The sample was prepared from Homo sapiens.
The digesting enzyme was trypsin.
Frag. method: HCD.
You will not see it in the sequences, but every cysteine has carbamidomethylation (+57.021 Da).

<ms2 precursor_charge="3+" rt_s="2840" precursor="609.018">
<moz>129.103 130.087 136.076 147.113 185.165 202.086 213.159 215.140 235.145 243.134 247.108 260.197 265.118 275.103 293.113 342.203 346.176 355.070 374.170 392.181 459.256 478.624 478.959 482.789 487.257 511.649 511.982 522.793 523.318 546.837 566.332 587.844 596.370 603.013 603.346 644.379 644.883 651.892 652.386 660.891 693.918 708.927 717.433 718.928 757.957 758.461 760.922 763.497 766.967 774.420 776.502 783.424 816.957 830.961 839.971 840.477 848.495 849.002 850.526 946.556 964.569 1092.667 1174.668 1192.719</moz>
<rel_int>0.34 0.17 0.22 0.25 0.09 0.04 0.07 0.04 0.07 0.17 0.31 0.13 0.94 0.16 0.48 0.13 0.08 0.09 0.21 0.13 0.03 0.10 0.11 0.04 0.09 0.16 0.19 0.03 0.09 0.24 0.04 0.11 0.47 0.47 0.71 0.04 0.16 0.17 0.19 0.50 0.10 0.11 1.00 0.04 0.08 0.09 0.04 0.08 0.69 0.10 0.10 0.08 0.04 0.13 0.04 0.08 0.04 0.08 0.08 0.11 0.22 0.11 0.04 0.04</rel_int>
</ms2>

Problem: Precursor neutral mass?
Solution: Subtract 1.00728 from the m/z and multiply the result by 3: 1824.032 Da.

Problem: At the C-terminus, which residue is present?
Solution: It is lysine (K).

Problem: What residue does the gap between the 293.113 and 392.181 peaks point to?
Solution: Spacing 99.068 -> valine (V), residue mass 99.068.

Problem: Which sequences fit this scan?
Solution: EYVLEVKNSPRHLLK [0.99]

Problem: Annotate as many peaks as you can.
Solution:
y1-H2O: 129.103
y1-NH3: 130.087
Y immonium: 136.076
y1: 147.113
internal VL-CO: 185.165
internal VL: 213.159
internal LE-CO: 215.140
internal LE: 243.134
y2: 260.197
a2: 265.118
b2-H2O: 275.103
b2: 293.113
internal VLE: 342.203
b3-H2O: 374.170
b3: 392.181
y12+++: 478.624
y12+++ isotope: 478.959
y8++: 482.789
b4-H2O: 487.257
y13+++: 511.649
y13+++ isotope: 511.982
y9++: 546.837
y10++: 596.370
precursor-H2O+++: 603.013
precursor-NH3+++: 603.346
y11-H2O++: 651.892
y11++: 660.891
y12-NH3++: 708.927
y12++: 717.433
y13-H2O++: 757.957
y13-NH3++: 758.461
y6: 763.497
y13++: 766.967
b13-H2O++: 774.420
b13++: 783.424
b14-H2O++: 830.961
b14++: 839.971
b14++ isotope: 840.477
y14++: 848.495
y14++ isotope: 849.002
y7: 850.526
y8-H2O: 946.556
y8: 964.569
y9: 1092.667